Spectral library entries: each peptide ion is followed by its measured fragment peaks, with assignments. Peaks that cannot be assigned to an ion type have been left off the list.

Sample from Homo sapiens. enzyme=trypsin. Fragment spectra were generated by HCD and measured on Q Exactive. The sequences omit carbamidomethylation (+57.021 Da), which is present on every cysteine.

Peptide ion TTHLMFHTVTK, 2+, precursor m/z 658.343
110.071 100 H immonium
120.080 4 F immonium
129.102 25 y1-H2O
130.086 24 y1-NH3
147.112 19 y1
173.128 8 int(TV-CO)
183.112 4 int(TV-H2O)
201.123 5 int(TV)
221.104 6 int(TH-H2O)
223.155 12 int(HL-CO)
230.149 5 y2-H2O
239.114 10 int(TH)
248.160 19 y2
251.150 12 int(HL)
285.134 5 int(FH)
322.150 11 b3-H2O
340.160 24 b3
347.227 4 y3
416.174 4 int(MFH)
434.704 3 b7++
448.277 6 y4
453.245 15 b4
485.234 4 b8++
529.258 5 int(HLMF)
557.296 26 y9++
584.287 6 b5
585.330 5 y5
607.818 3 y10++
649.338 10 p-H2O++
731.352 5 b6
732.401 8 y6
863.443 17 y7
868.409 3 b7
976.526 12 y8
Certainty: very strong

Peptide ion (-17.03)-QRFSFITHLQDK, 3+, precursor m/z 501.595
110.071 95 H immonium
112.087 6 R-NH3 immonium
120.081 100 F immonium
129.102 24 y1-H2O
130.086 15 y1-NH3
147.113 16 y1
239.113 12 int(TH)
262.139 8 y2
268.140 11 b2
320.674 7 y5++
352.198 6 int(ITH)
371.197 7 y6++
373.172 7 y3-NH3
432.225 6 b7++
495.592 7 p-H2O+++
621.313 25 a5
640.341 9 y5
649.308 29 b5
678.836 7 b11++
734.393 8 a6
741.386 13 y6
762.392 10 b6
845.425 8 b7-H2O
863.446 15 b7
Certainty: very strong

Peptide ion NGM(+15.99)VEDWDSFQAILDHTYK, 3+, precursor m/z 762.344
110.071 97 H immonium
120.081 100 F immonium
129.102 22 y1-H2O
130.086 9 y1-NH3
136.076 30 Y immonium
144.077 7 a2
147.113 16 y1
159.091 39 W immonium
172.072 17 b2
201.123 15 int(VE-CO)
205.064 10 int(GM(+15.99))
229.119 8 int(VE)
239.114 10 int(HT)
253.093 9 int(DH)
255.109 9 b3-CH4SO
274.119 10 int(DW-CO)
276.134 8 int(FQ)
302.079 29 b3-NH3
302.114 7 int(DW)
310.178 7 y2
319.107 47 b3
411.226 8 y3
418.176 11 b4
548.285 14 y4
663.311 14 y5
705.321 9 y17+++
719.351 8 y12++
776.393 25 y6
812.391 10 y13++
869.906 20 y14++
889.478 15 y7
934.428 44 y15++
960.512 22 y8
983.962 41 y16++
1071.551 9 y9-NH3
1088.575 9 y9
Certainty: very strong

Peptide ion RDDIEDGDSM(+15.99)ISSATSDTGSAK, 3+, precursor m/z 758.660
129.102 52 y1-H2O
130.086 22 y1-NH3
147.113 33 y1
218.150 25 y2
387.162 27 b3
463.252 26 y5
500.244 20 b4
566.712 39 b10-H2O++
575.716 23 b10++
578.277 18 y6
629.290 35 b5
632.261 27 b11++
665.308 35 y7
666.773 14 b12-H2O++
744.315 41 b6
745.803 16 b14-H2O++
752.654 32 p-H2O+++
766.355 60 y8
837.391 39 y9
916.363 55 b8
924.427 58 y10
993.441 14 y11-H2O
1003.389 33 b9
1011.457 100 y11
1124.536 17 y12
1150.428 61 b10
Certainty: very strong